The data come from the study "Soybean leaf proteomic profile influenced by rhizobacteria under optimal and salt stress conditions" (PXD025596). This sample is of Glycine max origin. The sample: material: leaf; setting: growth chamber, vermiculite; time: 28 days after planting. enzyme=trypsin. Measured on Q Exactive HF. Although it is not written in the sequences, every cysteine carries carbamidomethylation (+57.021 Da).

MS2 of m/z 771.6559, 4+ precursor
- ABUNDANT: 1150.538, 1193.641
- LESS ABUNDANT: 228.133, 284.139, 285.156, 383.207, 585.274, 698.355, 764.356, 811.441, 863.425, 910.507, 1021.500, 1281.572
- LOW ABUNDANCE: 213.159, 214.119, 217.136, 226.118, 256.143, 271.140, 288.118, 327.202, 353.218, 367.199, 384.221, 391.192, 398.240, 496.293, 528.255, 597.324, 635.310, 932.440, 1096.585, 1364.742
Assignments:
391.192: y3 +SER
528.255: y4 +H
585.274: y5 +G
698.355: y6 +I
811.441: y7 +I
910.507: y8 +V
1096.585: y9 +W
1193.641: y10 +P
597.324: y10++
635.310: b7
764.356: b8 +E
863.425: b9 +V
1021.500: b11 +SA
1150.538: b12 +E
1281.572: b13 +M
284.139: y5-H2O++
226.118: b3-NH3
932.440: b10-H2O
213.159: internal LV
214.119: internal VN
228.133: internal NL
285.156: internal NLG
288.118: internal TGE
327.202: internal LVN
383.207: internal PWV
384.221: internal VNLG
398.240: internal NLGI
496.293: internal IPWV
Best candidate: KGGAYTGEVSAEMLVNLGIPWVIIGHSER
Reliability: 0.99
Mods: none
Formula: C138H219N37O41S
Monoisotopic mass: 3082.5910 Da
Error: +1.1 ppm
Intensity explained: 94%
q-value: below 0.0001
Precursor neutral mass: 3082.594 Da
Residues the ladder does not order: K1-G7, S10-A11, L14-I19, S27-R29